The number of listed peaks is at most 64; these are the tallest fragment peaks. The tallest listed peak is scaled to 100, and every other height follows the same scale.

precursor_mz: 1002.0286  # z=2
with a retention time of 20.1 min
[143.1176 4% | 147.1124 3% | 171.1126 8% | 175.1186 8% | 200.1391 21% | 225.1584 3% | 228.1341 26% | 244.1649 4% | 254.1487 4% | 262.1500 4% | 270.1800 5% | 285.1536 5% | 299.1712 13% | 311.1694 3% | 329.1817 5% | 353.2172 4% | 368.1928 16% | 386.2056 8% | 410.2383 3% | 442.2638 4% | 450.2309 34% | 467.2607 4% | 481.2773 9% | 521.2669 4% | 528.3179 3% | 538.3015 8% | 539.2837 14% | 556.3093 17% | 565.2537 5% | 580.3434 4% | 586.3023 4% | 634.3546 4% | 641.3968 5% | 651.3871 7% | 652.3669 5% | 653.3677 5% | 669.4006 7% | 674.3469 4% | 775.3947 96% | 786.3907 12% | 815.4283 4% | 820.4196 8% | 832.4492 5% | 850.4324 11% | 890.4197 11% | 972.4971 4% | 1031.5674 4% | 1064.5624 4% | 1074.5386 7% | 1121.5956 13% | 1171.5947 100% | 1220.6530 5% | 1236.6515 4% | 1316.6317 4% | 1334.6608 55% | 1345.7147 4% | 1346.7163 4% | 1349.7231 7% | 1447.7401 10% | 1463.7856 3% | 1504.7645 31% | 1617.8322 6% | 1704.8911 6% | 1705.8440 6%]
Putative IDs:
1. NIASLGIYPAIDPLDSTSR | 99%
Mods: none
Matched intensity: 78%
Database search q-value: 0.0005
Precursor neutral mass: 2002.043 Da
Residues the ladder does not order: N1-I2, A10-I11, P13-L14, S16-T17
Marked peaks:
175.1186	y1
262.1500	y2
450.2309	y4
565.2537	y5
775.3947	y7
890.4197	y8
1074.5386	y10
1171.5947	y11
586.3023	y11++
1334.6608	y12
1447.7401	y13
1504.7645	y14
1617.8322	y15
1704.8911	y16
228.1341	b2
299.1712	b3
386.2056	b4
556.3093	b6
669.4006	b7
832.4492	b8
1316.6317	y12-H2O
368.1928	b4-H2O
481.2773	b5-H2O
538.3015	b6-H2O
539.2837	b6-NH3
651.3871	b7-H2O
652.3669	b7-NH3
815.4283	b8-NH3
200.1391	a2
641.3968	a7
143.1176	int LG-CO
171.1126	int LG
329.1817	int ASLG

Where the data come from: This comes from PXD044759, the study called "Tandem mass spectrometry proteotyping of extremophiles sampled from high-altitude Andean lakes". Digested with trypsin. What were the spectra measured on? Q Exactive HF.